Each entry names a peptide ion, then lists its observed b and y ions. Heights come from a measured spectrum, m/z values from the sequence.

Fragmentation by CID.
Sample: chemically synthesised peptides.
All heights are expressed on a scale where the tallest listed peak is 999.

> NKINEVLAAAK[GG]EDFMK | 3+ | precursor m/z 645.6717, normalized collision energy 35
213.114	40	y3(2+)
243.145	160	b2
278.153	60	y2
300.161	30	b5(2+)
335.149	20	y5(2+)
349.695	30	b6(2+)
356.229	110	b3
406.237	80	b7(2+)
425.222	270	y3
441.756	120	b8(2+)
456.218	290	y6(2+)
470.272	120	b4
477.274	210	b9(2+)
491.737	330	y7(2+)
512.793	230	b10(2+)
527.255	480	y8(2+)
540.249	330	y4
562.774	180	y9(2+)
599.315	320	b5
619.316	440	y10(2+)
633.862	999	b11(2+)
669.291	360	y5
698.383	350	b6
733.371	50	y12(2+)
755.897	220	b13(2+)
790.393	160	y13(2+)
811.467	260	b7
829.431	220	b14(2+)
846.935	549	y14(2+)
882.504	190	b8
894.951	190	b15(2+)
911.429	470	y6
953.541	160	b9
982.466	330	y7
1024.579	100	b10
1053.503	190	y8
1124.541	130	y9
1237.625	30	y10

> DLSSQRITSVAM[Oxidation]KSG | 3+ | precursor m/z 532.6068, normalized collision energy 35
229.118	90	b2
255.123	10	y5(2+)
291.166	10	y3
304.657	10	y6(2+)
316.150	30	b3
344.175	10	b6(2+)
348.173	50	y7(2+)
398.697	20	y8(2+)
400.717	60	b7(2+)
438.202	60	y4
451.241	160	b8(2+)
455.239	20	y9(2+)
494.757	70	b9(2+)
509.239	190	y5
544.291	60	b10(2+)
579.809	30	b11(2+)
597.319	30	y11(2+)
608.307	50	y6
640.835	190	y12(2+)
653.327	20	b12(2+)
684.351	999	y13(2+)
687.342	30	b6
695.339	130	y7
717.375	40	b13(2+)
740.893	10	y14(2+)
760.891	30	b14(2+)
796.387	70	y8
800.426	20	b7
901.474	20	b8

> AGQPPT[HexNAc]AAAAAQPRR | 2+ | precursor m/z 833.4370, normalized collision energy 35
428.273	50	y3
451.230	10	b5
456.262	10	y9(2+)
556.331	20	y4
627.369	30	y5
656.852	40	y11(2+)
698.406	50	y6
705.378	999	y12(2+)
755.357	30	b6
769.443	50	y7
797.918	60	y14(2+)
840.480	20	y8
911.517	40	y9
1110.543	20	b11
1312.697	20	y11
1409.750	30	y12
1491.755	110	b14

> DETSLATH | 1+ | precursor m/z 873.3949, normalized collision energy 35
257.124	310	y2
328.162	789	y3
346.124	90	b3
433.157	100	b4
441.246	60	y4
528.278	699	y5
546.241	160	b5
617.278	210	b6
629.325	689	y6
718.325	480	b7
758.368	999	y7

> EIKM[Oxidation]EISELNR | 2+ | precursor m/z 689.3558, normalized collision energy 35
243.134	40	b2
371.229	200	b3
430.727	20	y7(2+)
488.736	70	b8(2+)
504.245	50	y8(2+)
518.264	160	b4
545.278	60	b9(2+)
568.292	30	y9(2+)
602.300	90	b10(2+)
618.321	280	y5
624.834	30	y10(2+)
647.307	190	b5
731.405	230	y6
760.391	140	b6
860.447	270	y7
976.466	70	b8
1007.483	999	y8
1089.550	40	b9
1135.578	70	y9
1203.593	20	b10

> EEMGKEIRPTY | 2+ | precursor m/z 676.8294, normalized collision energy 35
259.092	102	b2
283.129	26	y2
380.182	230	y3
453.756	77	y7(2+)
482.267	154	y8(2+)
536.283	487	y4
547.787	999	y9(2+)
575.249	51	b5
586.292	154	b10(2+)
612.308	154	y10(2+)
649.367	692	y5
704.292	102	b6
778.409	897	y6
817.376	102	b7
906.504	128	y7
963.526	307	y8
973.477	282	b8
1094.566	102	y9

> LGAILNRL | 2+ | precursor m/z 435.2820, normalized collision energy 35
132.102	30	y1
171.113	150	b2
242.150	290	b3
288.203	40	y2
314.711	10	y5(2+)
350.229	80	y6(2+)
355.234	430	b4
369.735	240	b7(2+)
378.740	90	y7(2+)
402.246	400	y3
468.318	160	b5
515.330	999	y4
628.414	280	y5
699.451	160	y6
738.462	90	b7
756.473	220	y7

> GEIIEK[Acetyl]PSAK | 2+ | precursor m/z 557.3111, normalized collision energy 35
187.071	70	b2
218.150	20	y2
300.155	430	b3
305.182	10	y3
402.235	549	y4
407.737	120	y7(2+)
413.239	310	b4
464.279	769	y8(2+)
484.258	10	b9(2+)
528.800	40	y9(2+)
542.282	250	b5
572.340	430	y5
701.383	999	y6
712.388	440	b6
809.440	20	b7
814.467	699	y7
896.472	30	b8
927.551	100	y8
967.509	100	b9

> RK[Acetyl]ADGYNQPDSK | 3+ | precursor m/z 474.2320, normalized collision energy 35
147.113	40	y1
199.629	20	b3(2+)
223.616	30	y4(2+)
234.145	110	y2
285.653	40	b5(2+)
287.645	60	y5(2+)
327.214	50	b2
344.667	639	y6(2+)
349.172	20	y3
367.185	310	b6(2+)
398.251	60	b3
424.206	360	b7(2+)
426.198	70	y7(2+)
446.225	999	y4
454.709	60	y8(2+)
488.236	500	b8(2+)
512.223	10	y9(2+)
513.278	70	b4
536.762	30	b9(2+)
570.299	170	b5
574.283	240	y5
594.276	190	b10(2+)
637.792	100	b11(2+)
688.326	400	y6
733.363	210	b6
847.406	20	b7

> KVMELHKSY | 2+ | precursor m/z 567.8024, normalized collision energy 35
182.081	60	y1
228.171	70	b2
269.113	230	y2
324.179	20	y5(2+)
359.211	40	b3
369.702	20	b6(2+)
397.208	260	y3
433.749	999	b7(2+)
454.221	60	y7(2+)
477.265	969	b8(2+)
488.254	80	b4
503.755	130	y8(2+)
534.267	210	y4
601.338	130	b5
647.351	180	y5
738.397	609	b6
776.394	120	y6
866.492	350	b7
907.434	500	y7
953.524	10	b8
1006.503	270	y8

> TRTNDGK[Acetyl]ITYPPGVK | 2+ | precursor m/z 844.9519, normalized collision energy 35
303.203	20	y3
400.255	110	y4
437.755	20	y8(2+)
473.247	20	b4
497.308	729	y5
515.270	20	b9(2+)
588.274	689	b5
596.801	20	b10(2+)
645.295	20	b6
660.372	120	y6
716.378	20	y13(2+)
722.365	20	b13(2+)
761.419	110	y7
771.899	30	b14(2+)
794.428	10	y14(2+)
815.401	80	b7
874.503	50	y8
928.485	110	b8
1029.532	120	b9
1044.609	10	y9
1101.630	589	y10
1192.596	999	b10
1216.657	20	y11
1289.648	40	b11
1431.748	20	y13
1443.723	30	b13
1542.791	70	b14

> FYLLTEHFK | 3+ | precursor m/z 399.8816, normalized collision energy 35
294.181	20	y2
311.139	150	b2
331.169	20	y5(2+)
387.711	130	y6(2+)
424.223	20	b3
431.240	10	y3
444.253	999	y7(2+)
526.266	350	b8(2+)
560.283	20	y4
661.330	140	y5
774.414	40	y6

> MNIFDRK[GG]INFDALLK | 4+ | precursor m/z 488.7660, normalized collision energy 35
246.091	90	b2
260.197	30	y2
353.710	50	y6(2+)
359.175	40	b3
373.281	60	y3
378.203	20	b8(3+)
389.189	10	b6(2+)
410.732	90	y7(2+)
416.217	40	b9(3+)
444.318	260	y4
467.274	20	y8(2+)
503.582	130	b11(3+)
510.258	10	b7(2+)
527.261	20	b12(3+)
531.963	240	y12(3+)
559.345	150	y5
564.956	30	b13(3+)
566.800	30	b8(2+)
569.658	659	y13(3+)
588.343	20	y9(2+)
602.650	200	b14(3+)
607.672	999	y14(3+)
621.270	90	b5
623.822	40	b9(2+)
666.393	20	y10(2+)
697.356	10	b10(2+)
706.413	80	y6
723.907	30	y11(2+)
790.388	30	b12(2+)
797.441	390	y12(2+)
820.456	70	y7
846.930	30	b13(2+)

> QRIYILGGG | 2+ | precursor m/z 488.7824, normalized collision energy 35
190.082	420	y3
285.167	110	b2
303.166	470	y4
337.703	20	b5(2+)
394.245	220	b6(2+)
398.251	50	b3
416.250	160	y5
422.756	450	b7(2+)
424.753	20	y8(2+)
451.266	679	b8(2+)
561.314	170	b4
579.314	50	y6
674.398	569	b5
692.398	110	y7
787.482	999	b6
844.504	200	b7